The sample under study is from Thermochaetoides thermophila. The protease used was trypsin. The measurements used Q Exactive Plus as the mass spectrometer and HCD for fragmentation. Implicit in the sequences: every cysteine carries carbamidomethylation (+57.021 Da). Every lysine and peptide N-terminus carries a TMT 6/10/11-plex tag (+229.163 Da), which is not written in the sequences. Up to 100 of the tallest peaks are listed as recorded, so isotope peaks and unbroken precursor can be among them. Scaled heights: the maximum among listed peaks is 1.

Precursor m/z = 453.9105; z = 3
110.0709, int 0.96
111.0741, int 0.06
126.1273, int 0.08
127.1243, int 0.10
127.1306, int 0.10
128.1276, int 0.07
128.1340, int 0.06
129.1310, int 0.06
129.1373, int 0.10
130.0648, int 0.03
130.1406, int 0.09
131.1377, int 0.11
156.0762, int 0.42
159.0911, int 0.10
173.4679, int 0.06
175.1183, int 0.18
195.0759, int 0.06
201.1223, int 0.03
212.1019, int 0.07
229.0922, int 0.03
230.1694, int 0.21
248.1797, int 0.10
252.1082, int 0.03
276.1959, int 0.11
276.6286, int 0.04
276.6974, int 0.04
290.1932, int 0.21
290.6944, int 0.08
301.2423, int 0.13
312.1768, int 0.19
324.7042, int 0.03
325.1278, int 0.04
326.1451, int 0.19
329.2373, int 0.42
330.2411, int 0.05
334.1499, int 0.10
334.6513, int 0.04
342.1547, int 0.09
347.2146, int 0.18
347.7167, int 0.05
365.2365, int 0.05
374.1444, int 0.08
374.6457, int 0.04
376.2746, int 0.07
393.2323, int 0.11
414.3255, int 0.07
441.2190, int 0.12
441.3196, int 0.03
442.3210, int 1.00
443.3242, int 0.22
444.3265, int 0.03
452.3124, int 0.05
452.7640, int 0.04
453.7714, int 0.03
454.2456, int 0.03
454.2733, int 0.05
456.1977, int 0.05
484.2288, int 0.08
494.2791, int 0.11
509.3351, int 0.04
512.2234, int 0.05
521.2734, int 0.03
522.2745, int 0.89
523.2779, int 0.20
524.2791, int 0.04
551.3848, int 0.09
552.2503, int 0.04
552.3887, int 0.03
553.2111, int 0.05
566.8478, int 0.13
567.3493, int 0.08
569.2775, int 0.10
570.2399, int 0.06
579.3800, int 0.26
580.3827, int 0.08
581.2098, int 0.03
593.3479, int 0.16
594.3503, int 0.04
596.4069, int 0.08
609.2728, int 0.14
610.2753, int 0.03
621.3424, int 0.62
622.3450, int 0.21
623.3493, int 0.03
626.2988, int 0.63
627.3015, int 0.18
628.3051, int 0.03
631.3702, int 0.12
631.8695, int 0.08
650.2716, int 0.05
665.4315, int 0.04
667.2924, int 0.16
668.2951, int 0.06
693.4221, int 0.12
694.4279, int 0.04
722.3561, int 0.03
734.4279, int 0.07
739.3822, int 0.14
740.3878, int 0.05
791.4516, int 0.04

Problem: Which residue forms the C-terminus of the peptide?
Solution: Arginine (R).

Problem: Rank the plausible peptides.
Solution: {"YEVLGQEHR": 0.99}

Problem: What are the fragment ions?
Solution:
175.1183	y1
312.1768	y2
441.2190	y3
569.2775	y4
626.2988	y5
739.3822	y6
393.2323	b1
522.2745	b2
621.3424	b3
734.4279	b4
791.4516	b5
552.2503	y4-17
276.6286	y4-17^2
609.2728	y5-17
722.3561	y6-17
365.2365	a1
494.2791	a2
593.3479	a3
110.0709	imm. H
230.1694	whole tag
126.1273	reporter ion
127.1243	reporter ion
127.1306	reporter ion
128.1276	reporter ion
128.1340	reporter ion
129.1310	reporter ion
129.1373	reporter ion
130.1406	reporter ion
131.1377	reporter ion
111.0741	imm. H isotope
523.2779	b2 isotope
524.2791	b2 2nd isotope
594.3503	a3 isotope
610.2753	y5-17 isotope
622.3450	b3 isotope
623.3493	b3 2nd isotope
627.3015	y5 isotope
628.3051	y5 2nd isotope
740.3878	y6 isotope

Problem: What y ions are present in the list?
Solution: y1, y2, y3, y4, y5 and y6.